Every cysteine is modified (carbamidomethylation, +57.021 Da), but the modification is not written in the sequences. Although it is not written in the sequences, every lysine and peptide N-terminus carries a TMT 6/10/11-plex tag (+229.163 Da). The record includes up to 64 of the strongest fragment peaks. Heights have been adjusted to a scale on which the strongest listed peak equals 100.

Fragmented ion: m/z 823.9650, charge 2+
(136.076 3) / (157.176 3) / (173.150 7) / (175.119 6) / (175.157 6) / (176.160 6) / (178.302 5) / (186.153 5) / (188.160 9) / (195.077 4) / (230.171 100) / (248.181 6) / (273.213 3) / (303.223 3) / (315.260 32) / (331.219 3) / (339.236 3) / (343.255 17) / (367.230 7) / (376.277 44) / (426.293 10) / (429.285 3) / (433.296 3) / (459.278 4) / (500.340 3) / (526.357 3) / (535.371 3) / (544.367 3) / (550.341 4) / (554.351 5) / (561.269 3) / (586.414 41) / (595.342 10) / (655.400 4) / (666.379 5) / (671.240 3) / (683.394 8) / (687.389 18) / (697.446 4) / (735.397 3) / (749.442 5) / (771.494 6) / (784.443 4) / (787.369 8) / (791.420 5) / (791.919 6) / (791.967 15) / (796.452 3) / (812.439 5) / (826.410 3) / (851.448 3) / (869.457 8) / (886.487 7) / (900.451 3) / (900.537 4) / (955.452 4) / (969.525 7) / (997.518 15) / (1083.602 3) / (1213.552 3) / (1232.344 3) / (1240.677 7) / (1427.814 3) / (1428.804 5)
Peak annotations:
376.28,y(1)
586.41,y(3)
771.49,y(5)
900.54,y(6)
343.26,b(1)
697.45,y(4)-NH3
1240.68,y(9)-CH4SO
426.29,b(2)-CH4SO
554.35,b(3)-CH4SO
683.39,b(4)-CH4SO
812.44,b(5)-CH4SO
869.46,b(6)-CH4SO
997.52,b(7)-CH4SO
315.26,a(1)
791.97,prec-CH4SO 2+
230.17,cleaved tag
Proposed peptide: IM(+15.99)QEEGQPLK (confidence 98%)
Modified residues: oxidation on M2
Formula: C66[13C]8H125N15[15N]2O22S
Error: +2.4 ppm
Residues whose order the peaks leave open: M2-E4, G6-Q7, P8-L9

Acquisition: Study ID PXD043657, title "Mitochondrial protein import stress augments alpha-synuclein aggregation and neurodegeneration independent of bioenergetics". The sample analysed here came from Mus musculus. Recorded for this sample: material: spinal cord, Triton X-100 insoluble fraction; extract: 0.5% Triton X-100 insoluble fraction. Protease: trypsin. Analysis was carried out on Orbitrap Fusion Lumos.